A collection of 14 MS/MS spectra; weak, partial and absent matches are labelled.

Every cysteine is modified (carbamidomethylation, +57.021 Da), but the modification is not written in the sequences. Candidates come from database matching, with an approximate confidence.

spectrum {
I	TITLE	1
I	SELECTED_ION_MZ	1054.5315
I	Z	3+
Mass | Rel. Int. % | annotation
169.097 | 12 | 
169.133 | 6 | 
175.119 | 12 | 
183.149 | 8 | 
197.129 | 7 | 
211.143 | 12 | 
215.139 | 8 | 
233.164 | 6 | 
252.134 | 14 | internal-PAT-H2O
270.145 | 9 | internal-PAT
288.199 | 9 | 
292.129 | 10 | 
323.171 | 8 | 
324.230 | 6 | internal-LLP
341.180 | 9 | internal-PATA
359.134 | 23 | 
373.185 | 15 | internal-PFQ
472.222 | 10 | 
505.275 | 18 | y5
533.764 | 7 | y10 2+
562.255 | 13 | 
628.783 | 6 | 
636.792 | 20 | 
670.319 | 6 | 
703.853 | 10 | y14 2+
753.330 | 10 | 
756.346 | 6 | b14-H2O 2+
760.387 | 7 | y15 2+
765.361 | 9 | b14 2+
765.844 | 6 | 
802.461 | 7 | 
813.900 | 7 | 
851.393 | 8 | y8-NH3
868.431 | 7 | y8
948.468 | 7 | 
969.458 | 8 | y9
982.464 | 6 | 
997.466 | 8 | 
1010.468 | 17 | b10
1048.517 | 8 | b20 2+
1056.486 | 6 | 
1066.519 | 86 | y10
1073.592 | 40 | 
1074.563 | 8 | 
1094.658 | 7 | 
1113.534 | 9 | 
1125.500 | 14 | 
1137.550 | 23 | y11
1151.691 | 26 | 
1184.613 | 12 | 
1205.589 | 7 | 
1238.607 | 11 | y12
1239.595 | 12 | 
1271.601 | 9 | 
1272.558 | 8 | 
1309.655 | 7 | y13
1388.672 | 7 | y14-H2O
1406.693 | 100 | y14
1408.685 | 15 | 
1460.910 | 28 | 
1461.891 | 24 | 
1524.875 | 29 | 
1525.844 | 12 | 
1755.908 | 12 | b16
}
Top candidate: GSLPAGEHNFPFQFLLPATAPTSFEGPFGK
How sure: 90%
PTMs: none | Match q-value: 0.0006

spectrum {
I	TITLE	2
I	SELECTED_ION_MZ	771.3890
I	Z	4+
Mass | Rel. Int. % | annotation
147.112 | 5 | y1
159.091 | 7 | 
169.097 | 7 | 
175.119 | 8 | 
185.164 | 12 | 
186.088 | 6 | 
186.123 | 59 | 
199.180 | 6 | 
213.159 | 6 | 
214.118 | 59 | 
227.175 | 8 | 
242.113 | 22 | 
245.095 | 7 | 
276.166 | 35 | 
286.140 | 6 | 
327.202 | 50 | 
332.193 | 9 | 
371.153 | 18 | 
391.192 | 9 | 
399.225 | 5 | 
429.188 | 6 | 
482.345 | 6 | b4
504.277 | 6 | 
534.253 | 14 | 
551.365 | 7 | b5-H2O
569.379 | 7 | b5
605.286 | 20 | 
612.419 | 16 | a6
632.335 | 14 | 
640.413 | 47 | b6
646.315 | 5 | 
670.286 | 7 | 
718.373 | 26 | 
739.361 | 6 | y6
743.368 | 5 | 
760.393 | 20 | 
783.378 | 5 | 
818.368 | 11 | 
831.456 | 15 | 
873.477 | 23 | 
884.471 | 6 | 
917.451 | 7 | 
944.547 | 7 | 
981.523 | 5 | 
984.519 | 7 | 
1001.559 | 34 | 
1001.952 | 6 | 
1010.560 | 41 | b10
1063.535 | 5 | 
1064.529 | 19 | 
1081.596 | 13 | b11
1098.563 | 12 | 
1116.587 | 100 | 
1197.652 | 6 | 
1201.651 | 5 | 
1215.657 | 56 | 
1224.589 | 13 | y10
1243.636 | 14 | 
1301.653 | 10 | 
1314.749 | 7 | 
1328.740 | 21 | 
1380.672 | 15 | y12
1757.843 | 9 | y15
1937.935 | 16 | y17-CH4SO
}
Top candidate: RVIISAPSADAPM(ox)FVMGVNQDKYDNSLK
How sure: 60%
Other candidates: RVIISAPSADAPMFVM(ox)GVNQDKYDNSLK - 30%

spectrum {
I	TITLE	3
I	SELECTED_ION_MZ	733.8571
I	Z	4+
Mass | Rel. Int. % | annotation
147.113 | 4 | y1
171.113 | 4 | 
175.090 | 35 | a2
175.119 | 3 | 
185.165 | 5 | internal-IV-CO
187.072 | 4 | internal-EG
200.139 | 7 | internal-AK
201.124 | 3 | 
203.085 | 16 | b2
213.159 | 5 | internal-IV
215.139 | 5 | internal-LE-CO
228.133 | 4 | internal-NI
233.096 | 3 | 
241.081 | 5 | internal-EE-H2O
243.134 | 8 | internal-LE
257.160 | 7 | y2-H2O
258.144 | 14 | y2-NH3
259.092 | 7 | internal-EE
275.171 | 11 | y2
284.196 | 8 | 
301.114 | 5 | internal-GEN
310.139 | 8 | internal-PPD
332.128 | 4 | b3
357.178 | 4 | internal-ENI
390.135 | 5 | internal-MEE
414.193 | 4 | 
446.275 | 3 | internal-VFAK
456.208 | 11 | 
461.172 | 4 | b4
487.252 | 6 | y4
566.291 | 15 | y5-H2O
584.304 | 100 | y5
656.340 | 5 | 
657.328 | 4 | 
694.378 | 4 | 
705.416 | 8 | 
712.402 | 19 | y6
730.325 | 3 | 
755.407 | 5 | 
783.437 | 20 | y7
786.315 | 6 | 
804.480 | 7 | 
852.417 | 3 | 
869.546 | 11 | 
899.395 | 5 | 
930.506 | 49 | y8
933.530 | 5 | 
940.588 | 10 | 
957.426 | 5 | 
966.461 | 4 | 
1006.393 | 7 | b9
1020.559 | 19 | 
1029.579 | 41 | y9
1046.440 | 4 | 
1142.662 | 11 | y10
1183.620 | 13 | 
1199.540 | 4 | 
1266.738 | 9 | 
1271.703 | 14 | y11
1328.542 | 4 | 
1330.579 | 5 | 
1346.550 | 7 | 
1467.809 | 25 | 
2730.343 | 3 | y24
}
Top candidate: AMEEMNGKDLEGENIEIVFAKPPDQK
How sure: 99%
PTMs: none | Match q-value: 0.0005

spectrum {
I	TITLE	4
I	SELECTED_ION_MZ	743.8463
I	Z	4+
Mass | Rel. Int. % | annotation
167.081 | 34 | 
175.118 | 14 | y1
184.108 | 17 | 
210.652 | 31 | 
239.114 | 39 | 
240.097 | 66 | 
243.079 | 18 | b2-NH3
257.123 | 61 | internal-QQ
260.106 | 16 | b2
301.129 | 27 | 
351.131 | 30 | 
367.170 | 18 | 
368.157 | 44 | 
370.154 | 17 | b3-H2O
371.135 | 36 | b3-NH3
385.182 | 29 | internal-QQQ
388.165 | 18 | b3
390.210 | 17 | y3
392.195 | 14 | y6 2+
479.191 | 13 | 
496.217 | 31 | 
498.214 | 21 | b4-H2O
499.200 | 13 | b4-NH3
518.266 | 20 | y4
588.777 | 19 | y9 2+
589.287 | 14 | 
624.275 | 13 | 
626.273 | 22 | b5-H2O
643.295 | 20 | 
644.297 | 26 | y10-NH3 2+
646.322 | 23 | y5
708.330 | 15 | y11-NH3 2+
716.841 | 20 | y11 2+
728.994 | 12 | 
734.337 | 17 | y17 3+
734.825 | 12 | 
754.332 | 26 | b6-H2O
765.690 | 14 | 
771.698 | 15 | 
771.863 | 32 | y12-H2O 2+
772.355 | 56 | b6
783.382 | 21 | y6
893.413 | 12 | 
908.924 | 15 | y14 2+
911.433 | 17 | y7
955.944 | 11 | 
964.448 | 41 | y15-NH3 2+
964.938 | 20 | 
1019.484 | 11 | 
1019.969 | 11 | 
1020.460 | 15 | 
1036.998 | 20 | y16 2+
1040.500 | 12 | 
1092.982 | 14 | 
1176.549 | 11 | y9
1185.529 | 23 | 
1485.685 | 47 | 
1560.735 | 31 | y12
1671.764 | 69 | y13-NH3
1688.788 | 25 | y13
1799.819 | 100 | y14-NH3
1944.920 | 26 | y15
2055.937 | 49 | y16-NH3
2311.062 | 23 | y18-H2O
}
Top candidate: QMQQQQQQQQQQQQHQQHQQTNR
How sure: 99%
PTMs: none | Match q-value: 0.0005

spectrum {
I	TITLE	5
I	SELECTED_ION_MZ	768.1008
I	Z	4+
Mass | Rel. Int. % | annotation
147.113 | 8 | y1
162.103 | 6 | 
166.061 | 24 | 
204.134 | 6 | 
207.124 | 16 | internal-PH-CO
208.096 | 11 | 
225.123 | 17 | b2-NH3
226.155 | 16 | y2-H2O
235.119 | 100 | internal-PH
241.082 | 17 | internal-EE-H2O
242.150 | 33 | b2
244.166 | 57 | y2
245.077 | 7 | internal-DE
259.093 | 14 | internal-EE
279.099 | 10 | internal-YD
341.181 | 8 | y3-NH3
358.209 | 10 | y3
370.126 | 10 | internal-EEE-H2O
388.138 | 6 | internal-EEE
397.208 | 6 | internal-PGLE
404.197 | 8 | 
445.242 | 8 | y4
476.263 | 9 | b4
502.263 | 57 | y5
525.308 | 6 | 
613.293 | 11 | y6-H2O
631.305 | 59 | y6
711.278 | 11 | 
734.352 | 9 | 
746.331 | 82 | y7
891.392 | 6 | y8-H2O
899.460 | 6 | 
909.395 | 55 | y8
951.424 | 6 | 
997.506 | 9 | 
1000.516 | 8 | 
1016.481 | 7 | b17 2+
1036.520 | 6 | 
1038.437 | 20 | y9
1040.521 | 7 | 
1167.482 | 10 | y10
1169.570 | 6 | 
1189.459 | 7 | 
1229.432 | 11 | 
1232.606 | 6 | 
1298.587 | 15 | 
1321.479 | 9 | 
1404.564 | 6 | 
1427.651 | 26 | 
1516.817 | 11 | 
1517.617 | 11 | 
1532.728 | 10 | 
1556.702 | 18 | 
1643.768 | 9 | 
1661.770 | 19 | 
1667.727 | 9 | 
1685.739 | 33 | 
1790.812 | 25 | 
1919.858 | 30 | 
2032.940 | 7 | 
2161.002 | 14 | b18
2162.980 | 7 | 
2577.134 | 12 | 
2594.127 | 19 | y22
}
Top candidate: LQPHPGLEKKEEEEEEEEYDEGSNPK
How sure: 90%
PTMs: none | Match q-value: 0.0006

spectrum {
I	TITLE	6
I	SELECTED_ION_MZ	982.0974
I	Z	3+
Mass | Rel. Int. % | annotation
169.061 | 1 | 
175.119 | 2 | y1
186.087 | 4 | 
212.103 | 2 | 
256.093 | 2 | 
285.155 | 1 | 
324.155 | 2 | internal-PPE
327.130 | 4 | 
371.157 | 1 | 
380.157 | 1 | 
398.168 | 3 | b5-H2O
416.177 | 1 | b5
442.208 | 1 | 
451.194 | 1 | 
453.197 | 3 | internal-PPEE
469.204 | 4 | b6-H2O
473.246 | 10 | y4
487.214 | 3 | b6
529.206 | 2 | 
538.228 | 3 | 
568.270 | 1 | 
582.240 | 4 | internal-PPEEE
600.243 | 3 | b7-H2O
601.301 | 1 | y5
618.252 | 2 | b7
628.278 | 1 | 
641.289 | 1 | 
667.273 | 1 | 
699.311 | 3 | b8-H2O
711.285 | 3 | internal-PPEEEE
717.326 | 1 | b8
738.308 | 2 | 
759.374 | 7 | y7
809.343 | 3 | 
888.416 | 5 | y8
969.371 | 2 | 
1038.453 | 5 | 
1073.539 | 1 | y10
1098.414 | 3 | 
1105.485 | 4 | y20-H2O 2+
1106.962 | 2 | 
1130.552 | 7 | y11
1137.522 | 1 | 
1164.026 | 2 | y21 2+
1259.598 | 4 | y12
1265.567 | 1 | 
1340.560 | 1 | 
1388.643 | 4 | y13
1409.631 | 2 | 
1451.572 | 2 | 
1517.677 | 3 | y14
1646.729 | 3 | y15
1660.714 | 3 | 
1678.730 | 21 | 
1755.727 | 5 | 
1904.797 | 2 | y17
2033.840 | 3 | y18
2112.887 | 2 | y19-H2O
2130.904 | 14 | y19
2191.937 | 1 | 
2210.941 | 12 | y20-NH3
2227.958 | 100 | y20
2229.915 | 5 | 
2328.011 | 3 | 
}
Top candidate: AADGTAMVPPEEEEEEEGGKEGTQPSNR
How sure: 99%
PTMs: none | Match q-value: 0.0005 | Species: Cricetulus griseus

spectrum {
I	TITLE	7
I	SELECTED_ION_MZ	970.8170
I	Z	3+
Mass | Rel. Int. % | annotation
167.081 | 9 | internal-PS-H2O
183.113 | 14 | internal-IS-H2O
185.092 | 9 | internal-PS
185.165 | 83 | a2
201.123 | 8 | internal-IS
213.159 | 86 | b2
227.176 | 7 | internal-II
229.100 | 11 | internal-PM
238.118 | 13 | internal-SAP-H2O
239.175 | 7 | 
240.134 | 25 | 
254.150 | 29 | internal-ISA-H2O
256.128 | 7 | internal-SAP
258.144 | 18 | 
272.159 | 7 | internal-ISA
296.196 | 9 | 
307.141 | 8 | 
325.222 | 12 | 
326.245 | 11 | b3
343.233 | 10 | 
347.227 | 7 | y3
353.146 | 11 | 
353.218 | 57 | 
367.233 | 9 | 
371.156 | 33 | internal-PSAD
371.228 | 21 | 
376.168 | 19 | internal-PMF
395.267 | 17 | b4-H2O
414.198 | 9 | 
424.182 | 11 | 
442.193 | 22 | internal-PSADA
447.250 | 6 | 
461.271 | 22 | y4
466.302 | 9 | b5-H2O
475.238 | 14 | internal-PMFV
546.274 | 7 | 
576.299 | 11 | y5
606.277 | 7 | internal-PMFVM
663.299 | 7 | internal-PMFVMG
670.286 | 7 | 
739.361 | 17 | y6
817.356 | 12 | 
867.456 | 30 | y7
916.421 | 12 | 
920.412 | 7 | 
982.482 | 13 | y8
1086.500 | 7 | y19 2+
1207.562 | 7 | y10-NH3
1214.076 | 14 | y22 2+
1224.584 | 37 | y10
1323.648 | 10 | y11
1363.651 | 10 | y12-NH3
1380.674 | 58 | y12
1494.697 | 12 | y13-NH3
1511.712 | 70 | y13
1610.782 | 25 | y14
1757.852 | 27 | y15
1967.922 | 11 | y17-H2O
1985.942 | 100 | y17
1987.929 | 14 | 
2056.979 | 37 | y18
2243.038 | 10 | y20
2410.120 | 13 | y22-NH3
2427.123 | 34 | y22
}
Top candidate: VIISAPSADAPMFVMGVNQDKYDNSLK
How sure: 99%
PTMs: none | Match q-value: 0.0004

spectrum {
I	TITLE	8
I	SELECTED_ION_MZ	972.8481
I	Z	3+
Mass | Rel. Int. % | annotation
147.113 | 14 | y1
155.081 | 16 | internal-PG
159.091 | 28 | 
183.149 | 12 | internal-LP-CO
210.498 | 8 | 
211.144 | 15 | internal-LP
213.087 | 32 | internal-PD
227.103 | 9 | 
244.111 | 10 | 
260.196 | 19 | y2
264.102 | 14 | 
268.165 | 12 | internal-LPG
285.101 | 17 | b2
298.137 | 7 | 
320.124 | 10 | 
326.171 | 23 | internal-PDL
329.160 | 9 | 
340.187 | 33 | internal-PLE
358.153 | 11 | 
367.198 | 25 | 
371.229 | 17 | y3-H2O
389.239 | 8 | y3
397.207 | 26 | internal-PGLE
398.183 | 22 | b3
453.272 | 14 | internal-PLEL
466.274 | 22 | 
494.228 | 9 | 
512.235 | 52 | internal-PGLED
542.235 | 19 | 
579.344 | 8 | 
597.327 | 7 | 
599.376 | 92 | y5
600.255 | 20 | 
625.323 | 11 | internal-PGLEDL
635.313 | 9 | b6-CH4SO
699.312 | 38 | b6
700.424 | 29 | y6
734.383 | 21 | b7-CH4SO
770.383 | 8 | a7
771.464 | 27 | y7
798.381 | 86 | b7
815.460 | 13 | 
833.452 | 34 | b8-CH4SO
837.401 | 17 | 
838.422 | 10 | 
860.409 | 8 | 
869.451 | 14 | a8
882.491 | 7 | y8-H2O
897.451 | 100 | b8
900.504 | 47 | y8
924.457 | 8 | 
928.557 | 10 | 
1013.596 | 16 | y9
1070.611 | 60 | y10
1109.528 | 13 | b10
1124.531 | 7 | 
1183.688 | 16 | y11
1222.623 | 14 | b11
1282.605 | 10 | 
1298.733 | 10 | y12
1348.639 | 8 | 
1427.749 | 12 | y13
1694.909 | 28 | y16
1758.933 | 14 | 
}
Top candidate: M(ox)HISDVVVPDLPGLEDLGIEATPLELK
How sure: 98%
PTMs: oxidation on M1 | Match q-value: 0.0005 | Species: Cricetulus griseus

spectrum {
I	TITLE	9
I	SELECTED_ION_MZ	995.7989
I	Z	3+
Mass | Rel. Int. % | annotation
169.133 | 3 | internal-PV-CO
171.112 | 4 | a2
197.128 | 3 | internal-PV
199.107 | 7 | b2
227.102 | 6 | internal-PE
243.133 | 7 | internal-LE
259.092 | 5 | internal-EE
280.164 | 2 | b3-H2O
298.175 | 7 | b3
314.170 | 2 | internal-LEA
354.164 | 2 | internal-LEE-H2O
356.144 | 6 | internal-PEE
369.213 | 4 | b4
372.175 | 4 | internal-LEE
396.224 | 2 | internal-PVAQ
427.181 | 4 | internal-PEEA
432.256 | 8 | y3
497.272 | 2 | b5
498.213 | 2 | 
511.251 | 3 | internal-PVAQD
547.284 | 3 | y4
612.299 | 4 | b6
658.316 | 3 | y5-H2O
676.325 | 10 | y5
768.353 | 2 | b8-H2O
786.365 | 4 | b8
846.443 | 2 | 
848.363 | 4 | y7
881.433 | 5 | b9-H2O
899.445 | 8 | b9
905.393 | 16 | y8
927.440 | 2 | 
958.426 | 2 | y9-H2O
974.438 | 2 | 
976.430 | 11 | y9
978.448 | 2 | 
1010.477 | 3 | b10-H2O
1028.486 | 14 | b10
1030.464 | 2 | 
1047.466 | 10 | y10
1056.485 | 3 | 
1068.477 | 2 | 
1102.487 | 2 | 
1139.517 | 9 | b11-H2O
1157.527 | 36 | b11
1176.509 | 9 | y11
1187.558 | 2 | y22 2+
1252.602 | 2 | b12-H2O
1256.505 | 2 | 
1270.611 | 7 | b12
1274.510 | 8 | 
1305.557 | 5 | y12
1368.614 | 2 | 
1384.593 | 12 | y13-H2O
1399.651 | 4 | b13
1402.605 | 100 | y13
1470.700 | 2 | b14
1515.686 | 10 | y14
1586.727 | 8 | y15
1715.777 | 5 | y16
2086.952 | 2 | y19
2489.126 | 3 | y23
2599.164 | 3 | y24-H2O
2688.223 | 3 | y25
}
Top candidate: TPVAQDSSLEELEALPEEAAGGDEDREK
How sure: 98%
PTMs: none | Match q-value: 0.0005

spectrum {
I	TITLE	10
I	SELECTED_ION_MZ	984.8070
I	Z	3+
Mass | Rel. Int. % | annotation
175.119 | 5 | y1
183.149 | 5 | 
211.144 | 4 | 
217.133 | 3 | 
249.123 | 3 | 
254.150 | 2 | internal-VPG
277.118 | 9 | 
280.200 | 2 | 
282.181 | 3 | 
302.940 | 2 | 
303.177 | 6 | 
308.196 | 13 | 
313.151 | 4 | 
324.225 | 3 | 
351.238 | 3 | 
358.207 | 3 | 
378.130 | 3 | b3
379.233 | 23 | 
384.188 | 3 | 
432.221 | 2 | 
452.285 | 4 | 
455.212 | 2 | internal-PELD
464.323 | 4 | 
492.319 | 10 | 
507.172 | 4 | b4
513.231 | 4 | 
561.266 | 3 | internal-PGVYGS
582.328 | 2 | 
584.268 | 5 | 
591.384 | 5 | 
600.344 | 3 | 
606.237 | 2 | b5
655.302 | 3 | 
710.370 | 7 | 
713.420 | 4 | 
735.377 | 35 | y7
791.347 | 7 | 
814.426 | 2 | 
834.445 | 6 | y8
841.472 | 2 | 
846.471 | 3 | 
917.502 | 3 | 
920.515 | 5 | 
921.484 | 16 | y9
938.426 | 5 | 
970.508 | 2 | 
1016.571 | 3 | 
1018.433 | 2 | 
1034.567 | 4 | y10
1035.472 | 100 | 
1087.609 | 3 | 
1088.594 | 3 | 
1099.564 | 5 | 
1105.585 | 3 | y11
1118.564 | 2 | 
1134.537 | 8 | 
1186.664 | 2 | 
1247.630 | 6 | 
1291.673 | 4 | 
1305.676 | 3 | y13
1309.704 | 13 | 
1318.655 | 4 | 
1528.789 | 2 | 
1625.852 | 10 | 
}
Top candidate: DDFEVSCPELDQLVEAALSVPGVYGSR
How sure: 90%
PTMs: only the fixed ones | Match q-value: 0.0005

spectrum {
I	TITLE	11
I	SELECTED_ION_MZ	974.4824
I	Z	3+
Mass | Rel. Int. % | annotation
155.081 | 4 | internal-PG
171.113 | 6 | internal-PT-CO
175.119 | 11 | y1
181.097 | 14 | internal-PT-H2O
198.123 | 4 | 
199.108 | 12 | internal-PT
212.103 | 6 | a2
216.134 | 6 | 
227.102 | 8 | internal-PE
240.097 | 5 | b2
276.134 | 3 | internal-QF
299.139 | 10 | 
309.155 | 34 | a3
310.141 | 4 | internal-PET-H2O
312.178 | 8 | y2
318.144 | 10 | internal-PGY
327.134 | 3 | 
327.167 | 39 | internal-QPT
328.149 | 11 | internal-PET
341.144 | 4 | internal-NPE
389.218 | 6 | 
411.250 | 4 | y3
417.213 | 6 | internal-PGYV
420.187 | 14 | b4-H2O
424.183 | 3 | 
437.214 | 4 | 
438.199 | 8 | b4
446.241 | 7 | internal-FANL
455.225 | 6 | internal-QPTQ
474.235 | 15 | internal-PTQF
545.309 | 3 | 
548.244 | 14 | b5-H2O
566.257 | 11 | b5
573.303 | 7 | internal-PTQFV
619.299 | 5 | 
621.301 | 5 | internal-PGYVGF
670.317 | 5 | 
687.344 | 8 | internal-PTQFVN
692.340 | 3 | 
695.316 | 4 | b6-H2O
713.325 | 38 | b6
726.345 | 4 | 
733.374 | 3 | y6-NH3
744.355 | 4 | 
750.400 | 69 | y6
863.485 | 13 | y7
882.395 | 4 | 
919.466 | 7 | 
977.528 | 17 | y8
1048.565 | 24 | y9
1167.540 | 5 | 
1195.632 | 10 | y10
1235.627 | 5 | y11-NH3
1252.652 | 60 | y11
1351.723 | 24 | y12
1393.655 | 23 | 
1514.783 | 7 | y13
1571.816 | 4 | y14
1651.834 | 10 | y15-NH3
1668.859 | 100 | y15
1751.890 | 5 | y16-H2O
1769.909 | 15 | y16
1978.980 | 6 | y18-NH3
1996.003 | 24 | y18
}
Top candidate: (pyro)-QQPTQFVNPETPGYVGFANLPNQVHR
How sure: 99%
PTMs: cyclisation to pyroglutamate on the N-terminus | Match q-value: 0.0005 | Species: Cricetulus griseus

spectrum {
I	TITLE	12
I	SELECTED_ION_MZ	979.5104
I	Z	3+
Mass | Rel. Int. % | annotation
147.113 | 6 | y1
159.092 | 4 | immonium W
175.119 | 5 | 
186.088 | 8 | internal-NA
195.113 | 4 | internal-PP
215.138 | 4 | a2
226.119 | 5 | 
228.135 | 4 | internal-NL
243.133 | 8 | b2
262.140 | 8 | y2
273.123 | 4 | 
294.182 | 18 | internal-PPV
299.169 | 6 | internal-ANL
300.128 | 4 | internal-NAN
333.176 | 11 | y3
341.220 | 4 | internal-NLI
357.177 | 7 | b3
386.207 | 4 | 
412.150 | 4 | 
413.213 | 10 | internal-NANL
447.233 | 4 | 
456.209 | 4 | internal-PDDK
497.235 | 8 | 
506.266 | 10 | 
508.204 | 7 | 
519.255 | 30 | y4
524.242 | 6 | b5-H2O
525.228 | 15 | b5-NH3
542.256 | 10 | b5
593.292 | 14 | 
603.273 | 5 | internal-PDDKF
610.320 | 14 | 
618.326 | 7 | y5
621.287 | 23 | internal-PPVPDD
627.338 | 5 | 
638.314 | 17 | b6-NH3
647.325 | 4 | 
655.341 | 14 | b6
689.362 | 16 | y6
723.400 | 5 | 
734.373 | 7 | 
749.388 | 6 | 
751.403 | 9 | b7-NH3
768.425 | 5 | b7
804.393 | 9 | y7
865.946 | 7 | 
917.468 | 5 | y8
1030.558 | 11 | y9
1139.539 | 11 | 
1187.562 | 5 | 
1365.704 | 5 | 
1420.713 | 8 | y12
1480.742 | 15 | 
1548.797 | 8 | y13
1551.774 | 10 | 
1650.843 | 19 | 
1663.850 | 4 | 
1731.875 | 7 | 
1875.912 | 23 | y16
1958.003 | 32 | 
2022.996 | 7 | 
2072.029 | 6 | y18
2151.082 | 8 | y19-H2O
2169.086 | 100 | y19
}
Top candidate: IENANLIPPVPDDKFQDLLDAVWADK
How sure: 99%
PTMs: none | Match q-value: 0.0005 | Species: Cricetulus griseus

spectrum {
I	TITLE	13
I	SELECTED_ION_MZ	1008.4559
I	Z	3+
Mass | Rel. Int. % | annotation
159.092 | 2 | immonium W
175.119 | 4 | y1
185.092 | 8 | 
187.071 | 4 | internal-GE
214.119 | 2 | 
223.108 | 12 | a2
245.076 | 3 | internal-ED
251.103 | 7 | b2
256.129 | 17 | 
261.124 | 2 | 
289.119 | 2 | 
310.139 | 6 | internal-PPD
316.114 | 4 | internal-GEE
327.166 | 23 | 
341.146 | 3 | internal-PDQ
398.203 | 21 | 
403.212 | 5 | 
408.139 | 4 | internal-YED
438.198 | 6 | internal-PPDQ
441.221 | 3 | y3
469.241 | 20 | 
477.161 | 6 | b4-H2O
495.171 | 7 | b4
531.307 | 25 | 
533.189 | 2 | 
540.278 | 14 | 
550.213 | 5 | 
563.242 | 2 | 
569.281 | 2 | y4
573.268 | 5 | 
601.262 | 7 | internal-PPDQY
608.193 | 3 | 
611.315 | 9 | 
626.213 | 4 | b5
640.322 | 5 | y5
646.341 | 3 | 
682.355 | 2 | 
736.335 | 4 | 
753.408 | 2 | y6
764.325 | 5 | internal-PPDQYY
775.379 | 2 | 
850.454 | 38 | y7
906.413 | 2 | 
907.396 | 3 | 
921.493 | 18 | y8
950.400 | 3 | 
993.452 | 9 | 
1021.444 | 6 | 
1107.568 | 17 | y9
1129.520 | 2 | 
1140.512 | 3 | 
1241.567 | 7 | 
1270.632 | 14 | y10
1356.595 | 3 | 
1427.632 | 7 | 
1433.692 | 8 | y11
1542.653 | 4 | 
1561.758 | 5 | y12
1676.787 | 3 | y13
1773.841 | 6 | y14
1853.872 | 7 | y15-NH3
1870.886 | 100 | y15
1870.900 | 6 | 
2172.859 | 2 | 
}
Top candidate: SYEDMIGEEVPPDQYYWAPLAQHER
How sure: 99%
PTMs: none | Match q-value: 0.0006 | Species: Cricetulus griseus

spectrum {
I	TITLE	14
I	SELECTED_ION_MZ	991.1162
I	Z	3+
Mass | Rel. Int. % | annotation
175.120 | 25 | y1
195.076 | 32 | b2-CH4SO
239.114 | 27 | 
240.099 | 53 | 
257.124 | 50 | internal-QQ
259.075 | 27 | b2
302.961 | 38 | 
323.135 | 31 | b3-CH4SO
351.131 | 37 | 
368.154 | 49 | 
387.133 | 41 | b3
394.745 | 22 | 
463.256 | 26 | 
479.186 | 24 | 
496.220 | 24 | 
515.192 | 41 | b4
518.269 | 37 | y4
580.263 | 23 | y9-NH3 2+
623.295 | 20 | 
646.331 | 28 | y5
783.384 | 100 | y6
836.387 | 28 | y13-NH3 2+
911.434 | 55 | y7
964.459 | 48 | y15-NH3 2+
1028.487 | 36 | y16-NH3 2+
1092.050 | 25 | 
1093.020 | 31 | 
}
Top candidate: (pyro)-QM(ox)QQQQQQQQQQQQHQQHQQTNR
How sure: 90%
PTMs: cyclisation to pyroglutamate on the N-terminus and oxidation on M2 | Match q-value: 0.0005

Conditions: This sample is of Cricetulus griseus origin. The study asks why mutant Chinese hamster ovary cells (CHO-MG) take up less polyamine and resist the polyamine synthesis inhibitor MGBG. Label-free membrane proteomics compared four biological replicates each of wild-type CHO and CHO-MG cells, alongside genome sequencing and knockdown or complementation of ATP13A3. For digestion, trypsin was used. Instrument = Q Exactive HF. Multiply charged fragments may be listed at their singly charged m/z, since the data were charge-deconvoluted.